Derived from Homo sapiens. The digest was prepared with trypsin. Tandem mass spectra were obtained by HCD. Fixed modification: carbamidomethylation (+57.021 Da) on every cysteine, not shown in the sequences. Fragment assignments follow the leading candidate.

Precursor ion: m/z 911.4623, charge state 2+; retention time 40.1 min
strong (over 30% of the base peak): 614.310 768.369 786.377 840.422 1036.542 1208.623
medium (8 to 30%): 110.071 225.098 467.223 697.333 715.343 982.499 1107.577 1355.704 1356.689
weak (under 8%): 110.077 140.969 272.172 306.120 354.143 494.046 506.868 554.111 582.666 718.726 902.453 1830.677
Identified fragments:
272.172  y2 +PR
840.422  y8
1036.542  y10 +PV
1107.577  y11 +A
1208.623  y12 +T
1355.704  y13 +F
225.098  b2 +HS
354.143  b3 +Q[Deamidated]
467.223  b4 +L
715.343  b6 +FT
786.377  b7 +A
982.499  b9 +PV
697.333  b6-H2O
768.369  b7-H2O
902.453  precursor-H2O++
110.071  immonium H
Matches:
  HSQ[Deamidated]LFTAPVPEGPTSPR - confident, 99%
Modifications: deamidation on Q3
Explained intensity: 86%
Protein match: Rho GTPase-activating protein 22 (ARHGAP22, Q7Z5H3)
Protein positions: 345-361
Taxon: Homo sapiens
Neutral mass: 1820.910 Da